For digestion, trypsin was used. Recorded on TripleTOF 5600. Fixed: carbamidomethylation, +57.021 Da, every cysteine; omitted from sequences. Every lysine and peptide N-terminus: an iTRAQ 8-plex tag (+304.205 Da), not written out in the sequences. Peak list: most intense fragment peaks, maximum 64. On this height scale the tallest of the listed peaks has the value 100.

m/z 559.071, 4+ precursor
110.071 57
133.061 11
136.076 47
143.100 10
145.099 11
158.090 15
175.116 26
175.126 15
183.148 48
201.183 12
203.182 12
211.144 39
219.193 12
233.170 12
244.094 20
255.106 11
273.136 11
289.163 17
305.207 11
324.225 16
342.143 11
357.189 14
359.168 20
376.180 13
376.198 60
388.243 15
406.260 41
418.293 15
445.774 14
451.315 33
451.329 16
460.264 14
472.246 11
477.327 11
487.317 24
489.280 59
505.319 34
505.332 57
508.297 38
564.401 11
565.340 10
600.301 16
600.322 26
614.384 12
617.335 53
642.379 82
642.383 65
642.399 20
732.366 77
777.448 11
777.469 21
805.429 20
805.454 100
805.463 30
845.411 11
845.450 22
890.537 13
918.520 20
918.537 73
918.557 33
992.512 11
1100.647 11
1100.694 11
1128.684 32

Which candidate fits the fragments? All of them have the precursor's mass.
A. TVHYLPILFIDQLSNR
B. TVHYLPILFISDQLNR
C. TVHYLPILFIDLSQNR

Final answer: A, TVHYLPILFIDQLSNR. Matching the b and y ions to the spectrum gives 15 for A, 12 for B and 13 for C.

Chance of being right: 99%
Peak assignments: 175.12: y1, 289.16: y2, 376.20: y3, 489.28: y4, 617.34: y5, 732.37: y6, 845.45: y7, 992.51: y8, 406.26: b1, 505.33: b2, 642.38: b3, 805.45: b4, 918.54: b5, 508.30: b6(2+), 1128.68: b7, 158.09: y1-NH3, 359.17: y3-NH3, 472.25: y4-NH3, 600.30: y5-NH3, 487.32: b2-H2O, 477.33: a2, 614.38: a3, 890.54: a5, 183.15: int LP-CO, 211.14: int LP, 244.09: int DQ, 110.07: imm H, 136.08: imm Y